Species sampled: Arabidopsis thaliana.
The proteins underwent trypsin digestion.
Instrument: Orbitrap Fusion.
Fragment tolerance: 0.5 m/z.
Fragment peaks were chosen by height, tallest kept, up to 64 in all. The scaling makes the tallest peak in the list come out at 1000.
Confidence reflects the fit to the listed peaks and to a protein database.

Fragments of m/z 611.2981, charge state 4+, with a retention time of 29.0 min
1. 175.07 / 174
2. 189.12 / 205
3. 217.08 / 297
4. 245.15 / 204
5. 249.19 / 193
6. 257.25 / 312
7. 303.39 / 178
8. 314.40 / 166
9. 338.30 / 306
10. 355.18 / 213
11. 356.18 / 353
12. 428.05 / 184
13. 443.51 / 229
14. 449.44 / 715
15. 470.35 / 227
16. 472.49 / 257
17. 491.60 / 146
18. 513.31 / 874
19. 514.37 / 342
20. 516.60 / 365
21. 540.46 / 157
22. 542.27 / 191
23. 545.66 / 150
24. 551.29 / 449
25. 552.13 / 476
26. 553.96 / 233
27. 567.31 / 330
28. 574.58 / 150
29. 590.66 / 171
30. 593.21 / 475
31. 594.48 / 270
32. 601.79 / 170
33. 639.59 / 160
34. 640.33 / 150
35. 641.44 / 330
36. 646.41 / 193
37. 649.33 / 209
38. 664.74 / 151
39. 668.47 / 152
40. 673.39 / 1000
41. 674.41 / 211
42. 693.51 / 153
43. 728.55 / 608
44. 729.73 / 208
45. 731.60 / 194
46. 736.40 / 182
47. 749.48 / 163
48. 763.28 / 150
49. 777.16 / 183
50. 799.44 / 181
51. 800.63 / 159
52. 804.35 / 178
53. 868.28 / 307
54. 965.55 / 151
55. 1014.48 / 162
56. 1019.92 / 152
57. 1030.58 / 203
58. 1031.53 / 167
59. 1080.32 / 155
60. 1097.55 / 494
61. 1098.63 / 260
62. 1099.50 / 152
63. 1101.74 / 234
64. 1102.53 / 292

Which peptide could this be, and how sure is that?
SEILHSSNNDPM(+15.99)ASGSASQPLKR, probability 0.99

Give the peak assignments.
y1: 175.07
a2: 189.12
b2: 217.08
y4(2+): 257.25
y2: 303.39
y13(3+): 449.44
y9(2+): 472.49
y4: 513.31
y4+i: 514.37
y11(2+): 551.29
y5: 641.44
b6-H2O: 649.33
y13(2+): 673.39
y6: 728.55
y6+i: 729.73
b7-H2O: 736.40
y7: 799.44
b8: 868.28
b19(2+) or b9-NH3: 965.55
y10: 1030.58
y10+i: 1031.53
b10: 1097.55
b10+i: 1098.63
y11: 1101.74

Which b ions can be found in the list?
b2, b8 and b10.

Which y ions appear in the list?
y1, y2, y4, y5, y6, y7, y9, y10, y11 and y13.

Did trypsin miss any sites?
Missed cleavage count: 1; located after K22.

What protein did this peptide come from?
H15 domain-containing protein (C24_LOCUS13037, A0A5S9XER3), residues 157 to 179 (shared; other genes: 3).